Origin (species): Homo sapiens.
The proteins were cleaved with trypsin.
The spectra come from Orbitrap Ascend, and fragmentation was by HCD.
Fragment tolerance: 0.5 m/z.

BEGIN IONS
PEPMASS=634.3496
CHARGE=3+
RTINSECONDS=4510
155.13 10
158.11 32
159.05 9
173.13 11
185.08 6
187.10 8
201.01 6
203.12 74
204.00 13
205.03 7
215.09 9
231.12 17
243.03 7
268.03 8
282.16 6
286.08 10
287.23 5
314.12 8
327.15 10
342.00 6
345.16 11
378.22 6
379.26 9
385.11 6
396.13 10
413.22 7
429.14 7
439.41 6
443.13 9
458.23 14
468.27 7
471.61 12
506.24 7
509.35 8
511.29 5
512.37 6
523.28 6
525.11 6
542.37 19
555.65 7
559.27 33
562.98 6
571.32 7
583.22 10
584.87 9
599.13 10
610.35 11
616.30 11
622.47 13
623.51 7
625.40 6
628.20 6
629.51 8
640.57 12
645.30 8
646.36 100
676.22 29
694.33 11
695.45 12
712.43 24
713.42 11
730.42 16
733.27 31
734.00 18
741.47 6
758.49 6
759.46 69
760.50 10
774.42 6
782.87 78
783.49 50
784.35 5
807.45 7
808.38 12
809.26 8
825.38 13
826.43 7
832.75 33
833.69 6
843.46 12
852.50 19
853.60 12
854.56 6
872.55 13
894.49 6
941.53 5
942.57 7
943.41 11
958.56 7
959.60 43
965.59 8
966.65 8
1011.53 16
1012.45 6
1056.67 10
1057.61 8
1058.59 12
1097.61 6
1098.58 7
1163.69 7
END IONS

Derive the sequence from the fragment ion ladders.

Taking the precursor at m/z 634.3496 with its charge of 3+, we get a neutral mass of 1900.027 Da.

The y series is read from the C-terminus and starts from water plus a proton (19.018):
y 185.08: +166.06 = residues not identified by this step
y 345.16: +160.08 = C(+57.02)
y 458.23: +113.07 = L/I
y 559.27: +101.04 = T
y 646.36: +87.09 = S
y 759.46: +113.10 = L/I
y 872.55: +113.09 = L/I
y 959.60: +87.05 = S
y 1058.59: +98.99 = V
Going from the last y ion to the whole peptide (MH+): 842.44 = residues not identified by this step

For the b series, read from the N-terminus and start from a proton (1.007):
b 443.13: +442.12 = residues not identified by this step
b 542.37: +99.24 = V
b 629.51: +87.14 = S
b 730.42: +100.91 = T
b 843.46: +113.04 = L/I
b 942.57: +99.11 = V

Reading, N- to C-terminus: {442.12}VSTLVSLLSTLC[+57.0215]{166.06} (unresolved stretches are given as masses). Mass does not tell L from I, so L stands for either.

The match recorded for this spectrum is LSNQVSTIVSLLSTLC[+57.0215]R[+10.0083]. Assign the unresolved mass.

LSNQ accounts for the 442.12 gap (calc. 442.218).
R[+10.0083] accounts for the 166.06 gap (calc. 166.109).
Peptide mass: 1900.033 Da (calculated).

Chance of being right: 99%
Peak annotations:
158.11 → b3²⁺
173.13 → a2 or y2²⁺
185.08 → y1
327.15 → y2-H2O
345.16 → y2
443.13 → b4
458.23 → y3
542.37 → b5
559.27 → y4
629.51 → b6
646.36 → y5
712.43 → b7-H2O
730.42 → b7
741.47 → y6-H2O
759.46 → y6
760.50 → y6 M+1
843.46 → b8
872.55 → y7
894.49 → y16²⁺
941.53 → y8-H2O
942.57 → b9
959.60 → y8
1058.59 → y9